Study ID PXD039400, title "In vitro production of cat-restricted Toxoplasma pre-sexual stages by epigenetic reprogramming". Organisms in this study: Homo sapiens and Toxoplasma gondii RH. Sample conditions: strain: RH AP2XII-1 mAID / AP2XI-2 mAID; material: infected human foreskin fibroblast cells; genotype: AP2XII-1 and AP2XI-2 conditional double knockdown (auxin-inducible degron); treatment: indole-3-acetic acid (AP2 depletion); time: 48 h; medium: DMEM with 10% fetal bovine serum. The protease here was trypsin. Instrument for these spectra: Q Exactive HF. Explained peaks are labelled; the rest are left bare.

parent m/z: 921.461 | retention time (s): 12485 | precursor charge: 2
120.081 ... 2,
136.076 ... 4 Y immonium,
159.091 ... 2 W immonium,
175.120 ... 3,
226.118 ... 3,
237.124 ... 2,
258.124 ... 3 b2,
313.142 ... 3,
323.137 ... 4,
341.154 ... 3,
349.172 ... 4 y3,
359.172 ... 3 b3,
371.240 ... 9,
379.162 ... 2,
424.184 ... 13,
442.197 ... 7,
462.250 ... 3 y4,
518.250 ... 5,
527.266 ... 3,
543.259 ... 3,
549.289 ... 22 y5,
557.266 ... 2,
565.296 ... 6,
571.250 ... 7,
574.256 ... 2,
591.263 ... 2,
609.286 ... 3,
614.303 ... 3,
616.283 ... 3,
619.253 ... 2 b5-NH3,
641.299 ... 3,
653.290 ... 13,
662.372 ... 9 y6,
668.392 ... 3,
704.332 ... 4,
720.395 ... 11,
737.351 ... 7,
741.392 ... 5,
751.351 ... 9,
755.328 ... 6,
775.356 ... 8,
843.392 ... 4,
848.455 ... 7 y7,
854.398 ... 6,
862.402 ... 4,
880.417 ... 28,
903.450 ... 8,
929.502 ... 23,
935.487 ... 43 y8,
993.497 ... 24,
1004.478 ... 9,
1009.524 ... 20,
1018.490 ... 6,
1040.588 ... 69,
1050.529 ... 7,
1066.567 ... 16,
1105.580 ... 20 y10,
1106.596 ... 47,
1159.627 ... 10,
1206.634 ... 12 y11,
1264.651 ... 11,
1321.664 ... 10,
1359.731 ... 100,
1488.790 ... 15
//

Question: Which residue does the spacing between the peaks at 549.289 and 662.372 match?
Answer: The spacing comes out at 113.083. That corresponds to leucine or isoleucine (L/I), residue mass 113.084.

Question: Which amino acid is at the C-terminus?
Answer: Residue: lysine (K).

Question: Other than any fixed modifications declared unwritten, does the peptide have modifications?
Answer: The answer is no.

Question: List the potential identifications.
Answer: WATYNTGISWISIDSK [99%]

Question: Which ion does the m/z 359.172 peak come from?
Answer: m/z 359.172 represents b3, namely the first 3 residues (WAT), charge 1+.

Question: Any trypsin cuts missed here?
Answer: It has none.